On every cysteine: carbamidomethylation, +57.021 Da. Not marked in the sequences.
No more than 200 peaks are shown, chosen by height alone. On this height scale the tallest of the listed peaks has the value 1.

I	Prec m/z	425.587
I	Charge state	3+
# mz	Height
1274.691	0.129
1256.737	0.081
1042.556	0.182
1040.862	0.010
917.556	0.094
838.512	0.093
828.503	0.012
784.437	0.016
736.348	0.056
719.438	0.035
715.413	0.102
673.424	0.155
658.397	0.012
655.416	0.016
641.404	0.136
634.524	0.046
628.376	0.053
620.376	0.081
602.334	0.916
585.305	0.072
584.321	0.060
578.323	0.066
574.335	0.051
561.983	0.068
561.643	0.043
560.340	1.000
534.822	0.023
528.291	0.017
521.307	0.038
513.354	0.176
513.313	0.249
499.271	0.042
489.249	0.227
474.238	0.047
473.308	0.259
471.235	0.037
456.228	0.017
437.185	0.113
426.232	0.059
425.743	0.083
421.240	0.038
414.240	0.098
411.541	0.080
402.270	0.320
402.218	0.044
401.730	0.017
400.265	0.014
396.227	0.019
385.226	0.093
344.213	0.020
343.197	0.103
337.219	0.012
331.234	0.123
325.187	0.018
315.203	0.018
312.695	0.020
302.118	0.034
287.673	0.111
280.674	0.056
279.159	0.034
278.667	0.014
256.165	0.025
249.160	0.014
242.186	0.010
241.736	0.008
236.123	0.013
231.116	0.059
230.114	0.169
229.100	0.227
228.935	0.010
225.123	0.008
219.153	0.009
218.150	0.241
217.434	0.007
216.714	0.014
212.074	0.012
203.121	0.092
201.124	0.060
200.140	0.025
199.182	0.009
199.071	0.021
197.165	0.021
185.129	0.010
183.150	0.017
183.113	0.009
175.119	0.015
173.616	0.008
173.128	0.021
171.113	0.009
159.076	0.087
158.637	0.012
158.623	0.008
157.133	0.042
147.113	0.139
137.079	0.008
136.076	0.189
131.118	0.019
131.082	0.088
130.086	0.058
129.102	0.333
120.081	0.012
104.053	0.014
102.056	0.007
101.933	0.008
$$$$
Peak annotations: 147.113 [y1], 560.340 [y5], 280.674 [y5++], 673.424 [y6], 337.219 [y6++], 489.249 [b4], 602.334 [b5], 715.413 [b6], 129.102 [y1-H2O], 130.086 [y1-NH3], 343.197 [y3-NH3], 655.416 [y6-H2O], 471.235 [b4-H2O], 236.123 [b4-H2O++], 584.321 [b5-H2O], 585.305 [b5-NH3], 574.335 [a5]
Top hit: SSWKLLTVNVK - very likely
Formula: C59H99N15O16
Theoretical neutral mass: 1273.7394 Da
Bond coverage: 4 of 10
From protein: Protocadherin Fat 2 (FAT2, Q9NYQ8)
Location: 801-811
Protein's organism: Homo sapiens
Precursor neutral mass: 1273.739 Da
Residues whose order the peaks leave open: S1-K4, T7-V10

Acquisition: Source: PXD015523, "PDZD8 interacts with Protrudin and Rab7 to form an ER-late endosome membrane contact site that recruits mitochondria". Sample origin: Homo sapiens. The study identifies interaction partners of the ER protein PDZD8 and of Protrudin (ZFYVE27) to characterise an ER–late endosome membrane contact site. Endogenous proteins were immunoprecipitated from crosslinked HCT116 cells with anti-PDZD8 or anti-Protrudin antibodies, or without antibody as control, in three biological replicates each, and analysed by label-free mass spectrometry. DSP-crosslinked HCT116 lysates; antibody pull-down on protein G magnetic beads, on-column trypsin digestion, C18 StageTips; 50 cm PepMap column, 140 min gradient, Q Exactive Plus, data-dependent top-10 HCD; MaxQuant/Andromeda peak lists. Sample details: strain: HCT116; material: cells; treatment: DSP crosslinking; extract: immunoprecipitation, on-bead tryptic digest. Cleavage enzyme: trypsin. Instrument = Q Exactive Plus. Fragment peaks have been charge-reduced to 1+ wherever their charge could be determined.